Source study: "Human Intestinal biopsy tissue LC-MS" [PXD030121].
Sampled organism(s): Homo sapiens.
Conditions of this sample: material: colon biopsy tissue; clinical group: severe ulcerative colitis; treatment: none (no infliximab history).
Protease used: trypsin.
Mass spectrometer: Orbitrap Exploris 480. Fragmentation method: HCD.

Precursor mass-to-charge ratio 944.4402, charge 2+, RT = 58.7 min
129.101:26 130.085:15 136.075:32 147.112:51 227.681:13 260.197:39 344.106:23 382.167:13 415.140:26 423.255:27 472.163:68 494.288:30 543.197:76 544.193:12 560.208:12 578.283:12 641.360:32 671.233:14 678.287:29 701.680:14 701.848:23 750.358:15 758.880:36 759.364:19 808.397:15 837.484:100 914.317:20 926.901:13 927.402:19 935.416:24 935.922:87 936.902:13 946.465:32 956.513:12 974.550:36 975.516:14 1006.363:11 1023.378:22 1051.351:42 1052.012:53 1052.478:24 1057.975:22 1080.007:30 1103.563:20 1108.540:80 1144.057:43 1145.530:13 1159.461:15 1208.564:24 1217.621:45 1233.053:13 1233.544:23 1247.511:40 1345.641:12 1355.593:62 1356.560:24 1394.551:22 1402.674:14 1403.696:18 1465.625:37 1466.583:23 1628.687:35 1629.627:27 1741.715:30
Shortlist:
1. C[Pyro-carbamidomethyl]EVNGQNEHPVFAYLK (40%)
Assignments: 147.112 (y1), 260.197 (y2), 423.255 (y3), 494.288 (y4), 641.360 (y5), 837.484 (y7), 974.550 (y8), 1217.621 (y10), 701.848 (y12^2), 758.880 (y13^2), 543.197 (b5), 671.233 (b6), 914.317 (b8), 1247.511 (b11), 1465.625 (b13), 1628.687 (b14), 129.101 (y1-H2O), 130.085 (y1-NH3), 750.358 (y13-NH3^2), 935.416 (precursor-H2O^2), 935.922 (precursor-NH3^2), 136.075 (imm Y)